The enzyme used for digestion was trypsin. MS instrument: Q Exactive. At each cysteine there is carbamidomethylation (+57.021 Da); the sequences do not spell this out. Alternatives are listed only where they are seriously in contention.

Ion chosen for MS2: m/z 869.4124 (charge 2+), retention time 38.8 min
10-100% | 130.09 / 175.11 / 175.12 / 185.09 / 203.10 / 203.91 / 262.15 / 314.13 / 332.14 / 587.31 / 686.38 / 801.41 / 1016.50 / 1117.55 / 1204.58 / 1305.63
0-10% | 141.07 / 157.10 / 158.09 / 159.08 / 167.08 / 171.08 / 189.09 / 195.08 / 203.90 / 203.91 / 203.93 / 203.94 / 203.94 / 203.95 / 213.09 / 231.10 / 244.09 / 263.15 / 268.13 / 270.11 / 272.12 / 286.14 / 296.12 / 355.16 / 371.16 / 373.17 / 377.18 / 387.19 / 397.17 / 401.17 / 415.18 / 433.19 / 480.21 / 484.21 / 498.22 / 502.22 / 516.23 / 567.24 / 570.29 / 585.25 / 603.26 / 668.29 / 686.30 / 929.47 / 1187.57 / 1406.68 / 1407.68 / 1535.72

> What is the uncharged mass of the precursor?
(m/z − 1.00728) × 2 = 1736.810 Da.

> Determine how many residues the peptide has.
Residue count: 16.

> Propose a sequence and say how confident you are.
TTETTSTSQDVPIDSR [99%]

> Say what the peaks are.
y5 = 587.31 | y2 = 262.15 | b2-H2O = 185.09 | b3-H2O = 314.13 | y6 = 686.38 | y9 = 1016.50 | y11 = 1204.58 | b2 = 203.10 | y10 = 1117.55 | a2 = 175.11 | y7 = 801.41 | y1 = 175.12 | y12 = 1305.63 | b3 = 332.14 | y3 = 377.18 | y8 = 929.47 | int. TE = 231.10 | int. TE-H2O = 213.09 | b4-H2O = 415.18 | y13 iso1 = 1407.68 | y13 = 1406.68 | b5-H2O = 516.23 | b4 = 433.19 | b6-H2O = 603.26 | y5-NH3 = 570.29 | y14 = 1535.72 | int. TS = 189.09 | int. QD = 244.09 | int. TS-H2O = 171.08 | y1-NH3 = 158.09